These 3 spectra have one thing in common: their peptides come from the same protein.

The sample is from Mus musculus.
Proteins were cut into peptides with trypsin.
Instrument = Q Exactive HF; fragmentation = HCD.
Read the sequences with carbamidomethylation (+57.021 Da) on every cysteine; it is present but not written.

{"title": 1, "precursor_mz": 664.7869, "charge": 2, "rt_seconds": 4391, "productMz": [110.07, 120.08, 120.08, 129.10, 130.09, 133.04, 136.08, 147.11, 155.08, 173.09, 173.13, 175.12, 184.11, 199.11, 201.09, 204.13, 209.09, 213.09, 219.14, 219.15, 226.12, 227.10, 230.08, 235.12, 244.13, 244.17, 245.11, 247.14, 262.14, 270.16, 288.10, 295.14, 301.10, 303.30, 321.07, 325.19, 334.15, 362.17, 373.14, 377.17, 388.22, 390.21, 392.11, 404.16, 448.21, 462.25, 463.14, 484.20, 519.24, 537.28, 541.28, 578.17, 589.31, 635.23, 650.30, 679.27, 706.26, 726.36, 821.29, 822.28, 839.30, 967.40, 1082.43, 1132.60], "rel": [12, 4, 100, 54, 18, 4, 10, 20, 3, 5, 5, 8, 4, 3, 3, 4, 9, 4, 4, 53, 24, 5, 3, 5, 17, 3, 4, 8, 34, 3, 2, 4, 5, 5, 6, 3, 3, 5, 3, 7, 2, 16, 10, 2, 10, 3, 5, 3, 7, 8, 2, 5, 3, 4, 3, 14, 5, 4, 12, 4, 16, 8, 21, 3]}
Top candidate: FVDKCCAADDK, confident
Ion assignments:
y1	147.11
y2	262.14
y3	377.17
y4	448.21
y5	519.24
y6	679.27
y7	839.30
y8	967.40
y8++	484.20
y9	1082.43
b2	247.14
b3	362.17
b5	650.30
y1-H2O	129.10
y1-NH3	130.09
y2-H2O	244.13
y2-NH3	245.11
y7-H2O	821.29
y7-NH3	822.28
a2	219.15
int CC	321.07
int AADD	373.14
int CCA	392.11
int DKC	404.16
int CCAA	463.14
immonium F	120.08
immonium C(cam)	133.04

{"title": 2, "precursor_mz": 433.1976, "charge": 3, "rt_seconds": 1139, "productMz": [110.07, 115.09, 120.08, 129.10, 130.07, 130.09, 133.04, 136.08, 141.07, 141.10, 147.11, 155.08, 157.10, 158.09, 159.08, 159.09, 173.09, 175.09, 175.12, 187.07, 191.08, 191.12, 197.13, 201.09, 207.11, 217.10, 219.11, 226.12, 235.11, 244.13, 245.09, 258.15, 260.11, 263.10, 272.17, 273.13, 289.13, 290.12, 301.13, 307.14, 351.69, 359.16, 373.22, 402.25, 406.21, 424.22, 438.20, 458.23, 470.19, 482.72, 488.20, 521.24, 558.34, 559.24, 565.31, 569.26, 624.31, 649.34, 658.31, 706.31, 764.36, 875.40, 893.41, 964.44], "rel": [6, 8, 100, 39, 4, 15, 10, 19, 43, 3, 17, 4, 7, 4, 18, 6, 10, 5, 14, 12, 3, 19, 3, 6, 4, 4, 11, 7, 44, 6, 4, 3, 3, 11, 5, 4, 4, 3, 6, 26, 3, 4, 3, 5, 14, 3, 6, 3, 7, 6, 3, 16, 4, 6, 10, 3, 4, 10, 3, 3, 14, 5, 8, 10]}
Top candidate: ADFAEDKDVCK, confident
Ion assignments:
y1	147.11
y2	307.14
y3	406.21
y4	521.24
y5	649.34
y6	764.36
y7	893.41
y8	964.44
y8++	482.72
b2	187.07
y1-H2O	129.10
y1-NH3	130.09
y2-H2O	289.13
y2-NH3	290.12
y7-H2O	875.40
y7-H2O++	438.20
a2	159.08
int AE-CO	173.09
int FA-CO	191.12
int AE	201.09
int FA	219.11
int DF-CO	235.11
int DK	244.13
int VC	260.11
int DF	263.10
int DKD	359.16
int DKDV	458.23
int EDKD	488.20
immonium F	120.08
immonium C(cam)	133.04

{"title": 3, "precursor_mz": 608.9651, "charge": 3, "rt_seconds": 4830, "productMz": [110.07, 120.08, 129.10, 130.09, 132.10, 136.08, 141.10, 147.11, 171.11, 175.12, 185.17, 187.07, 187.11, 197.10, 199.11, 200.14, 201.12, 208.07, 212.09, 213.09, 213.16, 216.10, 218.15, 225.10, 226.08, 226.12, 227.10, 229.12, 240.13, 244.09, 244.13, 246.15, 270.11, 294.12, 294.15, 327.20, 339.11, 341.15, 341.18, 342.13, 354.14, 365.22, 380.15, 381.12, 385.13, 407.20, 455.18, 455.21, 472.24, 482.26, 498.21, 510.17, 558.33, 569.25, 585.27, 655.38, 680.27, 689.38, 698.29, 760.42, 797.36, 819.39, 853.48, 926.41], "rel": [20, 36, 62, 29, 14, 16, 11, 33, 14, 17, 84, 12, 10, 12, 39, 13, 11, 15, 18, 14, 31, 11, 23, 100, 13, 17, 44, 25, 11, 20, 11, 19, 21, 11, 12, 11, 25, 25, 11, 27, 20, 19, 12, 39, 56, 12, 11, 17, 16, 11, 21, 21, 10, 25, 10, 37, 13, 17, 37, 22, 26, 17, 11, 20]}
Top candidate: SHCIAEVEKDAIPENL, confident
Ion assignments:
y1	132.10
y2	246.15
y4	472.24
b2	225.10
b3	385.13
b4	498.21
b5	569.25
b6	698.29
b7	797.36
b8	926.41
b10++	585.27
y2-NH3	229.12
y4-NH3	455.21
a2	197.10
int PEN	341.15
immonium H	110.07

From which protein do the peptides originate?
Albumin (ALB, P02769, Bos taurus).

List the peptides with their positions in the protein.
SHCIAEVEKDAIPENL (310-325), ADFAEDKDVCK (330-340), FVDKCCAADDK (577-587).

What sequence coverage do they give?
Of 607 residues, they cover 38 (6%).